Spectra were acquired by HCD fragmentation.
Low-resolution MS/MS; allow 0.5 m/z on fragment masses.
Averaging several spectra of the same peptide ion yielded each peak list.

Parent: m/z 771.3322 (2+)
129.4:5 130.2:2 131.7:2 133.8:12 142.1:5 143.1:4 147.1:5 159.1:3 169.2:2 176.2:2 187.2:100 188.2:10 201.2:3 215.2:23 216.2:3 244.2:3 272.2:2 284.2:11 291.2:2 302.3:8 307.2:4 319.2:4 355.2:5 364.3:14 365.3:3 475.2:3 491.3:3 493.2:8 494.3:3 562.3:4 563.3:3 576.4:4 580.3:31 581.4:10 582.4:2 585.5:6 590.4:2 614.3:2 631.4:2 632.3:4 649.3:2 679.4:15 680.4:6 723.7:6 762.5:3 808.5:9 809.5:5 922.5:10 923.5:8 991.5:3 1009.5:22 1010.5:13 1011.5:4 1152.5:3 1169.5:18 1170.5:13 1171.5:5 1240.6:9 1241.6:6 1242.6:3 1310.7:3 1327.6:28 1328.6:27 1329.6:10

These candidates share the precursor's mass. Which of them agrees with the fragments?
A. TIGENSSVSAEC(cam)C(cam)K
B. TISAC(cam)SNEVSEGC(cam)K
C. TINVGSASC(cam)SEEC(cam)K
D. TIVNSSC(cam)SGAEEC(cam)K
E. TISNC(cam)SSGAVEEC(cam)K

The peptide is TISAC(cam)SNEVSEGC(cam)K (B).

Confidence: 99%
Explained peaks: y1 (147.1), a2 (187.2), b2 (215.2), b3-H2O (284.2), b3 (302.3), y2 (307.2), b4-H2O (355.2), y3 (364.3), y3 isotope (365.3), y4-H2O (475.2), y4 (493.2), y5-H2O (562.3), y5 (580.3), y5 isotope (581.4), y10++ (585.5), y6 (679.4), y6 isotope (680.4), p-H2O++ (762.5), y7 (808.5), y7 isotope (809.5), y8 (922.5), y8 isotope (923.5), y9-H2O (991.5), y9 (1009.5), y9 isotope (1010.5), y10-NH3 (1152.5), y10 (1169.5), y10 isotope (1170.5), y11 (1240.6), y11 isotope (1241.6), y12-NH3 (1310.7), y12 (1327.6), y12 isotope (1328.6)